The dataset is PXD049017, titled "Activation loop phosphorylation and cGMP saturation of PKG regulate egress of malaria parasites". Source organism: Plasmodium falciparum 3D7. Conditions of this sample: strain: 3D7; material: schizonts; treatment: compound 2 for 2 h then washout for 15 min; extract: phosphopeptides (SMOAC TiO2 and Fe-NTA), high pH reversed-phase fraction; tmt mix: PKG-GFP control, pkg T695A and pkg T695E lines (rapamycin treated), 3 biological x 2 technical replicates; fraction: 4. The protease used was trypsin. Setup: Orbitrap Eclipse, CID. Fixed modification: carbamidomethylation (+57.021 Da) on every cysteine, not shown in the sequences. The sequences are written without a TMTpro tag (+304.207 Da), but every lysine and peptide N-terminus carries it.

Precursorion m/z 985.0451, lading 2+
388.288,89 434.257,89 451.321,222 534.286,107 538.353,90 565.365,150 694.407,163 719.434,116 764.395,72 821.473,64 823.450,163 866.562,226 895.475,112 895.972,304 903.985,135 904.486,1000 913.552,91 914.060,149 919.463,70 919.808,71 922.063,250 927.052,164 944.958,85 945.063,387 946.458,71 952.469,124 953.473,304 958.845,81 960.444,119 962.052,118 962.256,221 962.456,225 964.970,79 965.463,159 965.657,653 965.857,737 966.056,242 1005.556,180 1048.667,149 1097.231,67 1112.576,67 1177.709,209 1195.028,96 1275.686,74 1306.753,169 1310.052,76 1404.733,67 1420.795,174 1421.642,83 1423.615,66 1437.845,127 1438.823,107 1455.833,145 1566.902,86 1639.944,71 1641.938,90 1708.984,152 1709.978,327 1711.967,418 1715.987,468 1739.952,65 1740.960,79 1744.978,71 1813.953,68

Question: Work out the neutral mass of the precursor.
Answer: Computed: 1968.076 Da. Method: (m/z − 1.00728) × 2.

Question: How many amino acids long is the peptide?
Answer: Peptide length = 8 residues.

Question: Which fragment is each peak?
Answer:
451.321,y1+ +K
565.365,y2+ +N
694.407,y3+ +E
823.450,y4+ +E
434.257,b1+ +E
866.562,b2+ +K
1275.686,b5+ +S[+79.9663]IE
1404.733,b6+ +E
719.434,y7-H3PO4++
1048.667,b4-H3PO4+
1177.709,b5-H3PO4+
1306.753,b6-H3PO4+
1420.795,b7-H3PO4+

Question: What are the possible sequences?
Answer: EKS[+79.9663]IEENK (0.99)

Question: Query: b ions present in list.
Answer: b1, b2, b5 and b6.

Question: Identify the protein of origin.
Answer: Alanine--tRNA ligase (PF3D7_1367700, Q8ID31), residues 925 to 932.